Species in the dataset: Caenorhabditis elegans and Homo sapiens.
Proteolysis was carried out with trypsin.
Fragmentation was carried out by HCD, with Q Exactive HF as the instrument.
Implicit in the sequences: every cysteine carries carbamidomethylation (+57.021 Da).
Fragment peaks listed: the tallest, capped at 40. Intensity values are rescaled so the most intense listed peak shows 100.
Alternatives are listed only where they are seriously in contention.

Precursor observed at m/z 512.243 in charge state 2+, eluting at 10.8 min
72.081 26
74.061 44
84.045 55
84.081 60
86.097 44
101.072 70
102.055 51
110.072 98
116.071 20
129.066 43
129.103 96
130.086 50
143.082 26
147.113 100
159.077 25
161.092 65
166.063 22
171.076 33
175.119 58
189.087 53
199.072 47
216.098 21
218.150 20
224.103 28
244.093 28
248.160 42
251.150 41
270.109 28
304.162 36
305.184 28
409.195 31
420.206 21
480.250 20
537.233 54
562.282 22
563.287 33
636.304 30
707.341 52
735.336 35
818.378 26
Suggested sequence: TSQAVCETK (near certain, 99%)
Modifications: only the fixed ones
Molecular formula: C40H70N12O17S
Monoisotopic mass: 1022.4703 Da
Matched intensity: 56%
Organism: Caenorhabditis elegans
Neutral mass: 1022.471 Da
Order taken from the database: T1-S2, C6-E7
What each peak is:
72.081 26 V immonium
74.061 44 a1
84.045 55 E-18 immonium
84.081 60 K-17 immonium
86.097 44 none
101.072 70 Q immonium
102.055 51 E immonium
110.072 98 none
116.071 20 none
129.066 43 none
129.103 96 y1-18
130.086 50 y1-17
143.082 26 none
147.113 100 y1
159.077 25 none
161.092 65 a2
166.063 22 none
171.076 33 b2-18
175.119 58 none
189.087 53 b2
199.072 47 none
216.098 21 none
218.150 20 none
224.103 28 none
244.093 28 none
248.160 42 y2
251.150 41 none
270.109 28 none
304.162 36 none
305.184 28 none
409.195 31 y7-18^2
420.206 21 none
480.250 20 none
537.233 54 y4
562.282 22 none
563.287 33 none
636.304 30 y5
707.341 52 y6
735.336 35 none
818.378 26 y7-17